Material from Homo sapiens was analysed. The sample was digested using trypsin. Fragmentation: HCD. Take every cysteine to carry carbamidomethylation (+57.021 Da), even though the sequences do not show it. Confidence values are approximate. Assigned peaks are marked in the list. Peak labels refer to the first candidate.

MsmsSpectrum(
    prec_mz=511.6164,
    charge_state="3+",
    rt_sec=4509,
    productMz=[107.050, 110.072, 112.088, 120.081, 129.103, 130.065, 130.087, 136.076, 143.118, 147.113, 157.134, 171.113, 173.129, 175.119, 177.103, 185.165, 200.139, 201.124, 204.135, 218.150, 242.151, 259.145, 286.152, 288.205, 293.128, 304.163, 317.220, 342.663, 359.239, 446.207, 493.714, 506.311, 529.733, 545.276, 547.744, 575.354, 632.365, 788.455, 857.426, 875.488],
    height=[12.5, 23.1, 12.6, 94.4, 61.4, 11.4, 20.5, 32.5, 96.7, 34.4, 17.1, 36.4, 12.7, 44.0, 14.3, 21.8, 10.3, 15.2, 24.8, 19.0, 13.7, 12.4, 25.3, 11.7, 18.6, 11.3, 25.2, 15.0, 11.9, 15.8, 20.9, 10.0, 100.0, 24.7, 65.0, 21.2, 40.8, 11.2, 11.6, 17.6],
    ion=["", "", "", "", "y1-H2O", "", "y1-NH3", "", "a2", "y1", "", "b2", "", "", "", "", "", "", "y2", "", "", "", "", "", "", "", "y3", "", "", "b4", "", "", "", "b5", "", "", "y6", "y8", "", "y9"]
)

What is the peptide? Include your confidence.
LGQM[Oxidation]VLSGVDTVLGK
Match confidence: 99%

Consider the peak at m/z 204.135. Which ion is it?
At m/z 204.135 the ion is y2, which denotes the last 2 residues (GK), charge 1+.

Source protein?
Perilipin-3 (PLIN3, O60664), residues 181 to 195.